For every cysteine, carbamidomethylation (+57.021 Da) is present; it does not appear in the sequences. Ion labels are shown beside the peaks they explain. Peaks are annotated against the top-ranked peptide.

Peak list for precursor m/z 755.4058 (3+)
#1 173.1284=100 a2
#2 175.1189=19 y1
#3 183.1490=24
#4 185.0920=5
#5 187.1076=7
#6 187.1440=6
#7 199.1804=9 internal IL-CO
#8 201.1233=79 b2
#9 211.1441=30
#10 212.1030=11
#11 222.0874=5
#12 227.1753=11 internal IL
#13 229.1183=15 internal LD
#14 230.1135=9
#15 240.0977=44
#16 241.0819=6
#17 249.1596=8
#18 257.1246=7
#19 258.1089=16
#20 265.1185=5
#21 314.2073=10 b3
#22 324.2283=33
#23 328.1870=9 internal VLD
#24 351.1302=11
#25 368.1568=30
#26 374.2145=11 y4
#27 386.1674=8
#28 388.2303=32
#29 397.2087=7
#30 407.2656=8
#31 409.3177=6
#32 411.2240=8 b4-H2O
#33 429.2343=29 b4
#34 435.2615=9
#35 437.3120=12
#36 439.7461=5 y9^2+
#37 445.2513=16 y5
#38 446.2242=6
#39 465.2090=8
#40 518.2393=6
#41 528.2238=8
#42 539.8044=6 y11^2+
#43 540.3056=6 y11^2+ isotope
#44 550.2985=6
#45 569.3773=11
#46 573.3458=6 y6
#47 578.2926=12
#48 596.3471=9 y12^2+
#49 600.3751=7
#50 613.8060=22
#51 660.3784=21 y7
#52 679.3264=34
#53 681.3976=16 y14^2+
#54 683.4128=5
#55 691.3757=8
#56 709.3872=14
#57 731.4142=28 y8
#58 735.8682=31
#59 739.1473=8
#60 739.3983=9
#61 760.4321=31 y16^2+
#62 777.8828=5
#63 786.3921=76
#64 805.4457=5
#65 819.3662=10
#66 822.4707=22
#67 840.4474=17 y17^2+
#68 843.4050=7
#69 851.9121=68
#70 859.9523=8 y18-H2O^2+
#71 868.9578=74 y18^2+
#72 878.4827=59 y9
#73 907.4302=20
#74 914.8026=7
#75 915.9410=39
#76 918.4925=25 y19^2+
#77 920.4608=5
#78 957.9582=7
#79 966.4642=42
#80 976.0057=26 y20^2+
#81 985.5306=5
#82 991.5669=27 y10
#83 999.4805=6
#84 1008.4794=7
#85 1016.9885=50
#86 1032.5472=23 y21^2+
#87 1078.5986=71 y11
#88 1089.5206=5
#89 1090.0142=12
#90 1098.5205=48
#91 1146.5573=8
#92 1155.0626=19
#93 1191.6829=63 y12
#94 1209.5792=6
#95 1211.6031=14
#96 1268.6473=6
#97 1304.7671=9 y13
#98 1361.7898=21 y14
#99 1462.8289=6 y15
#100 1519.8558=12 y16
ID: TVLDVGCGTGILSIFASKAGAAR - secure, 99%
Calculated monoisotopic mass: 2263.1995 Da; Backbone bonds with an ion: 19 of 22; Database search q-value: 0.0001; Protein: type I protein arginine methyltransferase (Art3, Q9VFB3); Residues: 246-268; Taxon: Drosophila melanogaster; Precursor neutral mass: 2263.196 Da; Order not shown by the fragments: T1-V2, G20-A22
Likely also present: EQQPLLLYTTQMTIMGMHLREDNVR, charge 4, m/z 755.13; its peaks: b2 = 258.11, b3 = 386.17, y3 = 388.23, b6 = 709.39, b7 = 822.47, b8 = 985.53

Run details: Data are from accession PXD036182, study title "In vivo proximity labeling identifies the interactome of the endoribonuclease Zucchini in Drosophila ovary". Species: Drosophila melanogaster. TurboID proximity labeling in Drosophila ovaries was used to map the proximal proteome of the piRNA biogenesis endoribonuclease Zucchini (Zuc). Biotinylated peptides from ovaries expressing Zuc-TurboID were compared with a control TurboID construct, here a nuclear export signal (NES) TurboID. Ovaries lysed in SDS, acetone precipitated, urea denatured, reduced, alkylated, trypsin digested; biotinylated peptides enriched on streptavidin beads and eluted with acetonitrile/TFA; label-free LC-MS/MS on Orbitrap Eclipse. Digested with trypsin. Mass spectrometer: Orbitrap Eclipse. Fragmentation method: HCD.